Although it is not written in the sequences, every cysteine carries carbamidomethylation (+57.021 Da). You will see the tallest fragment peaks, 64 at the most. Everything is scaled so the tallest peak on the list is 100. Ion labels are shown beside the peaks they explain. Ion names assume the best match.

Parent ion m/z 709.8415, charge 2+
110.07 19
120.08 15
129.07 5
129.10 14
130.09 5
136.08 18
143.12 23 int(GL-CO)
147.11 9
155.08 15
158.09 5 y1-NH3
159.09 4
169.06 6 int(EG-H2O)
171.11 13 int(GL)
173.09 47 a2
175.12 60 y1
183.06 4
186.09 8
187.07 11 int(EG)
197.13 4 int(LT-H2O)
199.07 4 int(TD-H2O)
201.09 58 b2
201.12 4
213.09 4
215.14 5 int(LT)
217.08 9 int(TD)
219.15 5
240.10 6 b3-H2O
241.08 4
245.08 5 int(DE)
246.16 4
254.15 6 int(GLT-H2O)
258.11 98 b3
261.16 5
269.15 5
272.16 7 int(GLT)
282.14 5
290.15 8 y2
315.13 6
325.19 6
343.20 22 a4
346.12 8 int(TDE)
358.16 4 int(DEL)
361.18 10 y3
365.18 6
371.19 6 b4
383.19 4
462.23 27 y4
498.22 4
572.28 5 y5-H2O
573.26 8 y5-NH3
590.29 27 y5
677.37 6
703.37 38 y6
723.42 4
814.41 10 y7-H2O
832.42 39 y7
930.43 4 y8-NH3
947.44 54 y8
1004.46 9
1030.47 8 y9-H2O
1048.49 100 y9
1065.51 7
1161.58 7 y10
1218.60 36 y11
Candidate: AEGLTDELQTADR
Probability: 99%
Molecular formula: C57H95N17O25 | Explained intensity: 80% | Neutral mass: 1417.668 Da | Order not fixed by the main ion series: A1-E2

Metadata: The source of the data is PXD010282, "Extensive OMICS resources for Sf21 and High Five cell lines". Organisms in this study: Spodoptera frugiperda and Trichoplusia ni. Sample details: strain: Sf21; material: cells; extract: tryptic peptides, high pH reversed-phase prefractionated; method: MaxQuant Andromeda peak list, HCD FTMS. Proteins were cut into peptides with trypsin. Peaks come from MaxQuant's processed lists, in which most multiply charged fragments are given as 1+.